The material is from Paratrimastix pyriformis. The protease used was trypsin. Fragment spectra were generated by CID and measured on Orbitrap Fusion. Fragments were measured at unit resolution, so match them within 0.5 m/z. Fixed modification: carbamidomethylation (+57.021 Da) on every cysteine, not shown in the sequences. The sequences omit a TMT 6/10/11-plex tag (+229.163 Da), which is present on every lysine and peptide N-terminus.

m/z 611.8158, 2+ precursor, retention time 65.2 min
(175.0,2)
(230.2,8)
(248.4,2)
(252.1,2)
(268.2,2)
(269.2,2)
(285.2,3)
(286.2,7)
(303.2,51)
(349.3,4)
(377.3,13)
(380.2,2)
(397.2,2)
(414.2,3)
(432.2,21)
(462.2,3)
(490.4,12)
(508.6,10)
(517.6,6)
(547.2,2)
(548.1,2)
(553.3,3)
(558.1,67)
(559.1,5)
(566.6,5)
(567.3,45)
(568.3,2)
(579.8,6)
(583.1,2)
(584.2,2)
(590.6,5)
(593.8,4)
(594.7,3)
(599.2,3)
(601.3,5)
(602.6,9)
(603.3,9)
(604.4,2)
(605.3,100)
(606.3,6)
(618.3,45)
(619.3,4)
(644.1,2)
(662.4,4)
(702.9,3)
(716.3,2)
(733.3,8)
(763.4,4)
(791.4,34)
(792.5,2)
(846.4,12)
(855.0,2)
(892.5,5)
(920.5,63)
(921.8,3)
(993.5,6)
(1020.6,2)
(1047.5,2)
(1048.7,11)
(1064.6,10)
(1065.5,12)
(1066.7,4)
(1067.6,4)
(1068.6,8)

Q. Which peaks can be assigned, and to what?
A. y1 175.0, y2-H2O 285.2, y2-NH3 286.2, y2 303.2, a1 349.3, b1 377.3, y3-H2O 414.2, y3 432.2, b2 490.4, y5-NH3 601.3, precursor-H2O 2+ 602.6, b3 605.3, b3 isotope 606.3, y5 618.3, y5 isotope 619.3, b4 662.4, y6-NH3 716.3, y6 733.3, a5 763.4, b5 791.4, b5 isotope 792.5, y7 846.4, a6 892.5, b6 920.5, a7 1020.6, b7 1048.7

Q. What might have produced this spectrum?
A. FIDGEEQR 99%

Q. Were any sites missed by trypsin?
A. None.